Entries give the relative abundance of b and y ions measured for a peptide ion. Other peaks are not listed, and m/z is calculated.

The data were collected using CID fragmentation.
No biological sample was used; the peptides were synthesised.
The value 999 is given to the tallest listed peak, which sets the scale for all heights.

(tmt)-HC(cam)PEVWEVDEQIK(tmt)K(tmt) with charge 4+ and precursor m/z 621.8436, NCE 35
312.660 11 b3++
367.229 454 b1
368.578 34 y5+++
376.276 204 y1
377.181 375 b4++
406.920 23 y6+++
423.812 340 y3++
426.715 500 b5++
439.943 34 y7+++
487.842 284 y4++
519.755 340 b6++
527.260 295 b2
544.984 216 y9+++
552.363 284 y5++
578.006 114 y10+++
584.276 738 b7++
609.877 670 y6++
633.811 227 b8++
653.371 170 y12+++
659.411 874 y7++
691.324 204 b9++
703.700 114 b13+++
706.715 114 y13+++
723.932 670 y8++
733.534 23 y2
753.355 125 b4
755.845 125 b10++
816.972 999 y9++
819.875 216 b11++
846.618 114 y3
852.424 454 b5
866.506 125 y10++
876.417 170 b12++
974.676 11 y4
1038.503 34 b6
1167.545 23 b7

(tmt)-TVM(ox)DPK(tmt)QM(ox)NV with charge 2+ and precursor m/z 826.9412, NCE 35
331.218 35 b1
430.286 53 b2
573.833 35 b6++
577.322 35 b3
637.863 70 b7++
692.349 999 b4
711.380 88 b8++
768.402 123 b9++
961.534 999 y6
1076.561 35 y7
1146.659 35 b6
1223.596 35 y8
1322.665 35 y9

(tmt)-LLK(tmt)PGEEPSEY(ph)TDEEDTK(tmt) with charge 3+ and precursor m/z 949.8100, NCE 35
343.254 160 b1
376.276 260 y1
407.302 460 b3++
455.828 90 b4++
456.338 150 b2
477.323 500 y2
484.339 60 b5++
548.860 360 b6++
592.350 160 y3
613.381 999 b7++
655.274 200 y8++
661.908 90 b8++
705.424 140 b9++
719.795 80 y9++
721.393 210 y4
763.311 30 y10++
769.945 330 b10++
811.837 140 y11++
813.596 509 b3
850.436 490 y5
876.359 160 y12++
891.460 240 b11++
910.649 669 b4
940.880 639 y13++
941.984 130 b12++
965.462 80 y6
967.670 60 b5
969.391 50 y14++
999.497 370 b13++
1017.917 160 y15++
1064.019 140 b14++
1066.510 190 y7
1096.713 120 b6
1128.540 200 b15++
1186.053 450 b16++
1196.546 110 y16++
1225.756 290 b7
1236.577 20 b17++
1253.088 110 y17++
1309.540 130 y8
1322.808 30 b8
1409.840 50 b9
1438.582 40 y9
1525.615 40 y10
1538.883 30 b10
1622.667 280 y11
1937.774 50 y14